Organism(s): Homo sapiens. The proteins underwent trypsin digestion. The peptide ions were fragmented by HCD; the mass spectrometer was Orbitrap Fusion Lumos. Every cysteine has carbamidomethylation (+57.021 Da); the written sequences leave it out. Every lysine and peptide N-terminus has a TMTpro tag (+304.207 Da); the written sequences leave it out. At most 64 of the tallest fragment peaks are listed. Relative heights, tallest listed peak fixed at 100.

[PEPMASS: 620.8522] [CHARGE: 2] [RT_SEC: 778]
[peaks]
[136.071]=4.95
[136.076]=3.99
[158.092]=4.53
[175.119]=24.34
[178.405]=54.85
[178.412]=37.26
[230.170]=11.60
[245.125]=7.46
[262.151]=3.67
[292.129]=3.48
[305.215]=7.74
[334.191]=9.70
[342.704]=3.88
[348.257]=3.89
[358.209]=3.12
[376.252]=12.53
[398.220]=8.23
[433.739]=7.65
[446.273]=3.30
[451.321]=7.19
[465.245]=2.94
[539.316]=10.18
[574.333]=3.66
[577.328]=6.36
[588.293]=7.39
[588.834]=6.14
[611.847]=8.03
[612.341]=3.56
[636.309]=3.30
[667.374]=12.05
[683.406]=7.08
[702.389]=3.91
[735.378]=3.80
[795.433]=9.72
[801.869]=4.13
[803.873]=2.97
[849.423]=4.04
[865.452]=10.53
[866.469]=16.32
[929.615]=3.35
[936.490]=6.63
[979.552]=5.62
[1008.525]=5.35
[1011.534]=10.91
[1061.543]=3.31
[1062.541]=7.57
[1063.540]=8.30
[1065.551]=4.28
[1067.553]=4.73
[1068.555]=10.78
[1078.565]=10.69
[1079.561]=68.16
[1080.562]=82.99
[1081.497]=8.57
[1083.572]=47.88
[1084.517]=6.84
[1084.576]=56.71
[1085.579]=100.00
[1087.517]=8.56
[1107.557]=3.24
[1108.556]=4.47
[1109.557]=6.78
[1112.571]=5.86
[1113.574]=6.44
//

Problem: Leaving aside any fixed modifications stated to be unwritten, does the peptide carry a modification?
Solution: No modifications to list.

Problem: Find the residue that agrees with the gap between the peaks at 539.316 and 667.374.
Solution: Difference 128.058, in line with glutamine (Q) (residue mass 128.059).

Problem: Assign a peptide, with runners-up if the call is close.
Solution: AYQQALSR 99%

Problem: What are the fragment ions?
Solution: 136.076 [imm(Y)] | 158.092 [y1-NH3] | 175.119 [y1] | 245.125 [y2-NH3] | 262.151 [y2] | 305.215 [intact tag] | 348.257 [a1] | 358.209 [y3-NH3] | 376.252 [b1] | 446.273 [y4] | 539.316 [b2] | 574.333 [y5] | 611.847 [parent-H2O 2+] | 612.341 [parent-NH3 2+] | 667.374 [b3] | 702.389 [y6] | 795.433 [b4] | 865.452 [y7] | 866.469 [b5] | 979.552 [b6]

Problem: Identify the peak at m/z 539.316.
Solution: m/z 539.316 = b2; the first 2 residues (AY), charge 1+.

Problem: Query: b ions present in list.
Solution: b1, b2, b3, b4, b5 and b6.

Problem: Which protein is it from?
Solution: Perilipin-2 (PLIN2, Q99541), residues 231 to 238.

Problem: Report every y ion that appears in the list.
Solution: y1, y2, y4, y5, y6 and y7.